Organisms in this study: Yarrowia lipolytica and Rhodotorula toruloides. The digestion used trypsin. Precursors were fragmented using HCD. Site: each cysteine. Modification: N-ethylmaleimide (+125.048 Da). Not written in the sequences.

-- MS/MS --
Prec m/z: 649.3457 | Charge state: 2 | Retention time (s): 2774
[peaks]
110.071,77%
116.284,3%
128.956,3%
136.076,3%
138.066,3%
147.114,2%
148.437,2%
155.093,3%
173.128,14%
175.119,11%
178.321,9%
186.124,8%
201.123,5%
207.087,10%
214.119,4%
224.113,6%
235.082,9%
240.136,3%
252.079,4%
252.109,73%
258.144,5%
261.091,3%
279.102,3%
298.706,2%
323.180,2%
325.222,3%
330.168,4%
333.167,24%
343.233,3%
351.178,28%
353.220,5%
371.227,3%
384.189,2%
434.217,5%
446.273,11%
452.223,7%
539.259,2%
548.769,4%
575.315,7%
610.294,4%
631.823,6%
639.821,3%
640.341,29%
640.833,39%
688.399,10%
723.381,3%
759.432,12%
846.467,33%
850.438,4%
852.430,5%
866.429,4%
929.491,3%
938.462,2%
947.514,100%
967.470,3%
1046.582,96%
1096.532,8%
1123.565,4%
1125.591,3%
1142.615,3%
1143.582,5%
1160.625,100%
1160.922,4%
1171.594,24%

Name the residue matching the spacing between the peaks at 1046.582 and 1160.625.
With a residue mass of 114.043, asparagine (N) matches the gap of 114.043.

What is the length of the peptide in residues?
Peptide length = 12 residues.

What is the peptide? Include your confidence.
* HNVTSALESAIR: 99%

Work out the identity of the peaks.
110.071 → imm(H)
173.128 → int. VT-CO
175.119 → y1
186.124 → int. NV-CO
201.123 → int. VT
214.119 → int. NV
224.113 → a2
235.082 → b2-NH3
252.109 → b2
323.180 → a3
330.168 → int. LES
333.167 → b3-H2O
351.178 → b3
434.217 → b4-H2O
446.273 → y4
452.223 → b4
539.259 → b5
575.315 → y5
610.294 → b6
640.341 → p-H2O++
640.833 → p-NH3++
688.399 → y6
723.381 → b7
759.432 → y7
846.467 → y8
947.514 → y9
1046.582 → y10
1123.565 → b11
1142.615 → y11-H2O
1160.625 → y11

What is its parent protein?
RHTO0S06e00936g1_1 (RHTO0S_06e00936g, A0A061B125, Rhodotorula toruloides), residues 490 to 501; it is shared, with other genes numbering 3.

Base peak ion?
For m/z 947.514, the assignment is y9: the last 9 residues (TSALESAIR), charge 1+.

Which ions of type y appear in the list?
y1, y4, y5, y6, y7, y8, y9, y10 and y11.